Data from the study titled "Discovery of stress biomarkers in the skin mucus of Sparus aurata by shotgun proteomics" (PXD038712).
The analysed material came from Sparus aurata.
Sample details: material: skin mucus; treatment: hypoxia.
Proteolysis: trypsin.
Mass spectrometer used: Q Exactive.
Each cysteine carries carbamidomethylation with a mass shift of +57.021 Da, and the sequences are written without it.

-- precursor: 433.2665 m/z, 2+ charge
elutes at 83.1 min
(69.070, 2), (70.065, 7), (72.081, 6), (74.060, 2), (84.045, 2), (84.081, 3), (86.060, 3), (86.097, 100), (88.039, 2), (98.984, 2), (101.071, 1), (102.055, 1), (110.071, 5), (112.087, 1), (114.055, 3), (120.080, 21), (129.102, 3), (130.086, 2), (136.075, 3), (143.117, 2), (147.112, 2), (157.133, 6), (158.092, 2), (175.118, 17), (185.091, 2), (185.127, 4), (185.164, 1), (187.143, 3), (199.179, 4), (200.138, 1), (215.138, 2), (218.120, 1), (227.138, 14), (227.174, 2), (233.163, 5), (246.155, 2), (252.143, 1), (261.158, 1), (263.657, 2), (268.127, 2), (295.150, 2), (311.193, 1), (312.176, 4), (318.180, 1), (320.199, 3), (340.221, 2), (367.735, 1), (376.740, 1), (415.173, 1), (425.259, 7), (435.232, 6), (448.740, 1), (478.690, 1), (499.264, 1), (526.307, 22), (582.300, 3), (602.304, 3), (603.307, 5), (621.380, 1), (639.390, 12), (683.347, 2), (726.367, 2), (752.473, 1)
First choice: [+42.0106]-ALLTLHR (99%)
Modifications: acetylation on the N-terminus | Calculated mass: 864.5181 Da | Bonds covered: 6 of 6 | Protein: protein-serine/threonine phosphatase (SSH3, A0A671WYH6) | Residues: 2-8 | Species: Sparus aurata | Precursor neutral mass: 864.518 Da
Fragment annotation: L/I immonium 86.097, y4 526.307, y1 175.118, b2 227.138, y5 639.390, y3 425.259, H immonium 110.071, y2 312.176, internal LL-28 199.179, b1 114.055, y5(2+) 320.199, a1 86.060, internal LT-28 187.143, T immonium 74.060, internal LT 215.138, y2-17 295.150, y4(2+) 263.657, y1-17 158.092, b3 340.221, internal LL 227.174, R-17 immonium 112.087, y6 752.473, y5-18 621.380, y6-18(2+) 367.735, y6(2+) 376.740, y5-18(2+) 311.193